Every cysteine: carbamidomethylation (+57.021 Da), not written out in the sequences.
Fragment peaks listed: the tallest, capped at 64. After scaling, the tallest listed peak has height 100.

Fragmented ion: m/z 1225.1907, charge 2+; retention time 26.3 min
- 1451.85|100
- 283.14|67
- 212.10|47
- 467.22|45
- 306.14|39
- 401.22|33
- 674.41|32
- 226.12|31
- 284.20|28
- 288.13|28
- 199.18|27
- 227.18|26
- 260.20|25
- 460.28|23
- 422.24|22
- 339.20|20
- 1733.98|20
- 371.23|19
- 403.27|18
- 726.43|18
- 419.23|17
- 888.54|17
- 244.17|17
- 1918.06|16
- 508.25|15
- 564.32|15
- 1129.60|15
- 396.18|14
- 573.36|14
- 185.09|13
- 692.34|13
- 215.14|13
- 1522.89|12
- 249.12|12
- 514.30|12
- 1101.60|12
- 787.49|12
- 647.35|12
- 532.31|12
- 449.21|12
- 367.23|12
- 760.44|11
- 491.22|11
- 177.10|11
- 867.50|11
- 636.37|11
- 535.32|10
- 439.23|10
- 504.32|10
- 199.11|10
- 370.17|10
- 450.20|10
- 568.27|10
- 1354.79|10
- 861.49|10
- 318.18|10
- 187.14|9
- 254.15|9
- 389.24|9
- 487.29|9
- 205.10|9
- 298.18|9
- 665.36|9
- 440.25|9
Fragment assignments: 260.20 = y2 +LK; 389.24 = y3 +E; 460.28 = y4 +A; 573.36 = y5 +L; 674.41 = y6 +T; 787.49 = y7 +I; 888.54 = y8 +T; 1354.79 = y13; 1451.85 = y14 +P; 726.43 = y14++; 1522.89 = y15 +A; 1733.98 = y17 +PN; 867.50 = y17++; 1918.06 = y19 +PS; 227.18 = b2 +LL; 284.20 = b3 +G; 532.31 = b5 +FT; 371.23 = y3-H2O; 514.30 = b5-H2O; 199.18 = a2; 504.32 = a5; 226.12 = internal APG; 283.14 = internal PNA; 288.13 = internal GFT-H2O; 306.14 = internal GFT; 318.18 = internal LGF; 339.20 = internal PQL; 370.17 = internal SPNA; 419.23 = internal LGFT; 467.22 = internal PSPNA; 508.25 = internal PNAPGA; 564.32 = internal PGAPQL
Putative peptide: LLGFTPSPNAPGAPQLTITLAELK
Conf.: confident
Elemental formula: C113H185N27O33 | Calculated monoisotopic mass: 2448.3628 Da | Precursor mass error: +1.6 ppm | Explained intensity: 63% | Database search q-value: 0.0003 | Measured neutral mass: 2448.367 Da | Stretches of unproven order: F4-T5, P6-S7, P8-N9, G12-L16, L23-K24

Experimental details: Proteins were cut into peptides with trypsin. Spectra from Q Exactive, fragmentation method HCD.